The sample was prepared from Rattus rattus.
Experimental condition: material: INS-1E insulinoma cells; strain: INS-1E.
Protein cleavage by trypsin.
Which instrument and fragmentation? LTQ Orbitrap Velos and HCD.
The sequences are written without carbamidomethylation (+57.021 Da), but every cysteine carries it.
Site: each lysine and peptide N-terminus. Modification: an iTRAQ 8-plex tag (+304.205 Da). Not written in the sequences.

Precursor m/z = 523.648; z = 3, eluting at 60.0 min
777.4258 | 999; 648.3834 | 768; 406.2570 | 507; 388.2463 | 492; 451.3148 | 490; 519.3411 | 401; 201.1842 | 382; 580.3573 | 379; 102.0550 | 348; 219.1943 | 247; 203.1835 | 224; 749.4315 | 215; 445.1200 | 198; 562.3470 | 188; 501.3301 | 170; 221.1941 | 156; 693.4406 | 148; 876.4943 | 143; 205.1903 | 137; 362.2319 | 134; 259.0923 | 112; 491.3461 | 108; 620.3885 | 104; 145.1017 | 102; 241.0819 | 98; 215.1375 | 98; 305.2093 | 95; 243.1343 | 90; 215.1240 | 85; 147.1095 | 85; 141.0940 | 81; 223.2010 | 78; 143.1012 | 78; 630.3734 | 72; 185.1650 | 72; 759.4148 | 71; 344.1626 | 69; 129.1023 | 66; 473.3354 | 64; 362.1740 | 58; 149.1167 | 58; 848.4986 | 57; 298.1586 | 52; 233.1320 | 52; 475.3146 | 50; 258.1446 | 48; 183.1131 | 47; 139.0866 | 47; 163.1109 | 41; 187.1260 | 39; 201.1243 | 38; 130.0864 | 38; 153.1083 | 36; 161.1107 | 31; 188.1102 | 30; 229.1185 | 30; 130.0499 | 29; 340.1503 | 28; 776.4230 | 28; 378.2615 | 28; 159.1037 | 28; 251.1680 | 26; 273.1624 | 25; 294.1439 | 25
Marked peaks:
102.0550,imm(E)
201.1243,internal EV-CO
215.1375,internal IE-CO
229.1185,internal EV
241.0819,internal EE-H2O
243.1343,internal IE
259.0923,internal EE
305.2093,cleaved tag
378.2615,a(1)
388.2463,y(4)-NH3++
406.2570,b(1)
451.3148,y(1)
491.3461,a(2)
501.3301,b(2)-H2O
519.3411,b(2)
562.3470,y(2)-H2O
580.3573,y(2)
620.3885,a(3)
630.3734,b(3)-H2O
648.3834,b(3)
693.4406,y(3)
749.4315,a(4)
759.4148,b(4)-H2O
777.4258,b(4)
848.4986,a(5)
876.4943,b(5)
Possible peptides: {"TIEEVIEK": "50%", "TLEEVLEK": "50%"}